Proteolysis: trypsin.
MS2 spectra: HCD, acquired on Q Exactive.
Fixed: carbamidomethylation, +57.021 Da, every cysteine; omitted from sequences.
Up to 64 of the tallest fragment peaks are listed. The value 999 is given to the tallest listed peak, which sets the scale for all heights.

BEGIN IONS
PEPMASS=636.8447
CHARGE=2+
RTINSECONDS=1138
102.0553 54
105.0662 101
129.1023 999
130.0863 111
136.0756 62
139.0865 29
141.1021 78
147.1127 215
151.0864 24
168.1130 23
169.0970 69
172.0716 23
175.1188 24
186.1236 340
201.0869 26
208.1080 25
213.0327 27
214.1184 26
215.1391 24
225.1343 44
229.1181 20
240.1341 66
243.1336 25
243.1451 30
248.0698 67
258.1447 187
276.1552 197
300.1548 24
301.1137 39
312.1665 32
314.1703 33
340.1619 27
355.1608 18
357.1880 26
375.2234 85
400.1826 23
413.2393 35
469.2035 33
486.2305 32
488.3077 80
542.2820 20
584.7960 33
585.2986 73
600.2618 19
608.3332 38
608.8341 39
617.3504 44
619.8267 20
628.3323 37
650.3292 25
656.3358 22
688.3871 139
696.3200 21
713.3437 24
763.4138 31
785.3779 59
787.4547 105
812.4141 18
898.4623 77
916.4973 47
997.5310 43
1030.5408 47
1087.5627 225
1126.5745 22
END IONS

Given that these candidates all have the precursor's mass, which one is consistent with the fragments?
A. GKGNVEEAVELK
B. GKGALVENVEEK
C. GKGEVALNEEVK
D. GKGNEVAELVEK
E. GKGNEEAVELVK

The answer is D, GKGNEVAELVEK. Matches among the b and y ions: 13 for A, 9 for B, 9 for C, 21 for D and 13 for E.

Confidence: almost certain
Matched peaks: {"102.0553": "imm. E", "129.1023": "y1-H2O", "130.0863": "y1-NH3", "147.1127": "y1", "168.1130": "b2-H2O", "169.0970": "b2-NH3", "172.0716": "internal-GN", "186.1236": "b2", "201.0869": "internal-AE", "215.1391": "internal-EL-CO", "225.1343": "b3-H2O", "229.1181": "internal-EV", "243.1336": "internal-EL", "243.1451": "b3", "258.1447": "y2-H2O", "276.1552": "y2", "300.1548": "internal-EVA", "301.1137": "internal-GNE", "314.1703": "internal-AEL", "340.1619": "b4-NH3", "357.1880": "b4", "375.2234": "y3", "400.1826": "internal-GNEV", "413.2393": "internal-VAEL", "469.2035": "b5-NH3", "486.2305": "b5", "488.3077": "y4", "585.2986": "b6", "608.3332": "y11++", "608.8341": "y11++ M+1", "617.3504": "y5", "628.3323": "precursor-NH3++", "656.3358": "b7", "688.3871": "y6", "785.3779": "b8", "787.4547": "y7", "898.4623": "b9", "916.4973": "y8", "997.5310": "b10", "1030.5408": "y9", "1087.5627": "y10", "1126.5745": "b11"}